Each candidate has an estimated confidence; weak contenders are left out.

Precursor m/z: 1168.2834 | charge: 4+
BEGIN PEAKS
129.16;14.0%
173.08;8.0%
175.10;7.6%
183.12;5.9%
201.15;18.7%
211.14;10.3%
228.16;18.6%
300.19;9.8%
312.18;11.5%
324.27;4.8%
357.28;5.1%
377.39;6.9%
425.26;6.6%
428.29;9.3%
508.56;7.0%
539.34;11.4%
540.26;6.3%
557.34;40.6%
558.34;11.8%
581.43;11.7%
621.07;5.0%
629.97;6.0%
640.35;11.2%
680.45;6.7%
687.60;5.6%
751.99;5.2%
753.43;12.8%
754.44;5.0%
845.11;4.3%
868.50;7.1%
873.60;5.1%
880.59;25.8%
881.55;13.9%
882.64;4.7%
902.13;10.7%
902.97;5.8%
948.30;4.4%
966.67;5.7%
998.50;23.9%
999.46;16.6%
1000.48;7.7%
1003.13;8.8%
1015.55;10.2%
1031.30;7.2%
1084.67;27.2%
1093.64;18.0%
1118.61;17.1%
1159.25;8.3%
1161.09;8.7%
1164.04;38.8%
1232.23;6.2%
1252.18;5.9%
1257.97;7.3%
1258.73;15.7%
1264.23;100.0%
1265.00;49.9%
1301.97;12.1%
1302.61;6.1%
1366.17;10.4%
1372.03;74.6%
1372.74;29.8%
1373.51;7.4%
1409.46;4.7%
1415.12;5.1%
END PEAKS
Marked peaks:
1264.23,y(32) 3+
1372.03,y(35) 3+
557.34,b(5)
1084.67,b(19) 2+
880.59,b(8)
998.50,y(8)-NH3 or y(25) 3+
201.15,b(2)
1258.73,y(10)
881.55,b(8) isotope
753.43,y(6)
1301.97,y(33) 3+
558.34,b(5) isotope
312.18,y(2)
539.34,b(5)-H2O
640.35,y(5)
902.13,y(16) 2+
1015.55,y(8)
300.19,b(3)
428.29,b(4)
1003.13,b(18) 2+
1161.09,y(29) 3+ or y(20)-H2O 2+
173.08,a(2)
175.10,y(1)
868.50,y(7)
377.39,y(6) 2+
425.26,y(3)
629.97,y(10) 2+
183.12,b(2)-H2O
966.67,y(17) 2+
873.60,y(15) 2+
754.44,y(6) isotope
845.11,y(14) 2+
Peptide: TVVKEPLLPPDDDTRDNVYYYDEEGGGEEDQDFDLSQLHR isolated at M+1
ID confidence: 85%
Formula: C202H298N52O76; Calculated monoisotopic mass: 4668.1052 Da; Share of listed intensity explained: 60%; Bonds covered: 20 of 39; Stretches of unproven order: T1-V2, P6-L7, P9-V18, Y20-E23, G27-D30, Q31-D32, S36-Q37

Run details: Taxon: Mus musculus. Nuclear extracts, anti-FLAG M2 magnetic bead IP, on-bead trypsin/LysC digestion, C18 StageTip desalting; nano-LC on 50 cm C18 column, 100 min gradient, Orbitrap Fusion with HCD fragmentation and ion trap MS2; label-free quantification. Recorded for this sample: strain: TX1072 female embryonic stem cell line or derived clone; material: embryonic stem cell nuclear extract; extract: anti-FLAG immunoprecipitation, on-bead digest. Digestion protease: trypsin. How were the spectra acquired? On Orbitrap Fusion, using HCD. Low-resolution MS/MS; allow 0.5 m/z on fragment masses.